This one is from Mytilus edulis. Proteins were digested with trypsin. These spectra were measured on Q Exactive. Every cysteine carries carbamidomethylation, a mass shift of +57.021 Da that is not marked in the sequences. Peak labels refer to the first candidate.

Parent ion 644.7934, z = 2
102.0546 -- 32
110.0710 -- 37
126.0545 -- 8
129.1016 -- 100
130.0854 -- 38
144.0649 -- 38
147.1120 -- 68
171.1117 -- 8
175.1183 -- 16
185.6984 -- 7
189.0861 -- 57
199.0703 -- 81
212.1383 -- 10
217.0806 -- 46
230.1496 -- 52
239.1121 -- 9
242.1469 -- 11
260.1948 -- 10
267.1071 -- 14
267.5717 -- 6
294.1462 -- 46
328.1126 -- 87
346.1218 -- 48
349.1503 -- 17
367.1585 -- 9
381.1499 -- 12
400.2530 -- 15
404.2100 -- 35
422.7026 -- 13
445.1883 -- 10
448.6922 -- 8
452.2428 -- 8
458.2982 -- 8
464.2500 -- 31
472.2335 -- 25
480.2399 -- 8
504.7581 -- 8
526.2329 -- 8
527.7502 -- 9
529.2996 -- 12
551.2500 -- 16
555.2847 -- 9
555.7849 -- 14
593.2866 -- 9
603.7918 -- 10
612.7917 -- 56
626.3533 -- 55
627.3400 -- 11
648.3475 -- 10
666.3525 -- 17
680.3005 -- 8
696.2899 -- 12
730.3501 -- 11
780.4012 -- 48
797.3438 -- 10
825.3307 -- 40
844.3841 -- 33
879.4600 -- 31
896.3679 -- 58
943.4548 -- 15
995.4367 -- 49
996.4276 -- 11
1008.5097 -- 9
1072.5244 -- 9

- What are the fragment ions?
  y1 +K: 147.1120
y2 +M(ox): 294.1462
y4 +AV: 464.2500
y5 +E: 593.2866
y6 +H: 730.3501
y7 +N: 844.3841
y7 2+: 422.7026
y8 +V: 943.4548
y8 2+: 472.2335
b2 +DT: 217.0806
b3 +E: 346.1218
b4 +V: 445.1883
b6 +NH: 696.2899
b7 +E: 825.3307
b8 +A: 896.3679
b8 2+: 448.6922
b9 +V: 995.4367
y1-H2O: 129.1016
y1-NH3: 130.0854
y2-CH4SO: 230.1496
y4-CH4SO: 400.2530
y6-CH4SO: 666.3525
y8-CH4SO: 879.4600
y9-CH4SO: 1008.5097
y9-H2O 2+: 527.7502
b2-H2O: 199.0703
b3-H2O: 328.1126
a2: 189.0861
prec-CH4SO 2+: 612.7917
int(AV): 171.1117
int(HE-CO): 239.1121
int(HE): 267.1071
int(NHE): 381.1499
Imm-E: 102.0546
Imm-H: 110.0710

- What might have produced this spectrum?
  DTEVNHEAVM(ox)K
Assignment confidence: near certain

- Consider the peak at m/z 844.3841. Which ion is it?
  The peak at m/z 844.3841 belongs to y7, i.e. the last 7 residues (NHEAVMK), charge 1+.

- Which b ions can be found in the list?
  b2, b3, b4, b6, b7, b8 and b9.

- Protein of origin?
  Eukaryotic translation initiation factor 3 subunit C (MEDL_54855, A0A8S3UKB2), residues 232 to 242.